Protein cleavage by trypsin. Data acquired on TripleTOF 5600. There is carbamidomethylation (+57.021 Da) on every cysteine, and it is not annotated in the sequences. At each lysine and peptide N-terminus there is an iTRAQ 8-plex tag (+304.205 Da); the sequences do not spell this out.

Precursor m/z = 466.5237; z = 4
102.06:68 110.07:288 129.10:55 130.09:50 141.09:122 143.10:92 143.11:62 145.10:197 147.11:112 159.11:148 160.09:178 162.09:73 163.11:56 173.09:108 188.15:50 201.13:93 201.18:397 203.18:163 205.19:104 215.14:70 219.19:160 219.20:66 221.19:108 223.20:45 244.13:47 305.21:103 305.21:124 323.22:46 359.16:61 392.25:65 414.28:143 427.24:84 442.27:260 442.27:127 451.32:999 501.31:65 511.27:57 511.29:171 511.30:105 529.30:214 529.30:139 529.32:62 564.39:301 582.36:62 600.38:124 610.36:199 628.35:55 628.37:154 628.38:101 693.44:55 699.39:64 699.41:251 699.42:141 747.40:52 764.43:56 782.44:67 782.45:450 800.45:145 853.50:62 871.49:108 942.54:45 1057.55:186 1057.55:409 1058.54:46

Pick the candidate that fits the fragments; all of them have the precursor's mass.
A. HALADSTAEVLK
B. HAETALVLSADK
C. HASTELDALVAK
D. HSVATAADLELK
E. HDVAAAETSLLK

Selected: D, HSVATAADLELK. For the b and y ions, the match counts are 3 for A, 2 for B, 3 for C, 11 for D and 3 for E.

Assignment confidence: 0.99
Assigned peaks: y1 = 451.32; y2 = 564.39; y3 = 693.44; b1 = 442.27; b2 = 529.30; b3 = 628.37; b4 = 699.41; b5 = 800.45; b6 = 871.49; b7 = 942.54; b8 = 1057.55; b2-H2O = 511.29; b3-H2O = 610.36; b5-H2O = 782.45; b6-H2O++ = 427.24; a1 = 414.28; a2 = 501.31; a3 = 600.38; internal-AT = 173.09; internal-ATA = 244.13; immonium H = 110.07; tag ion = 305.21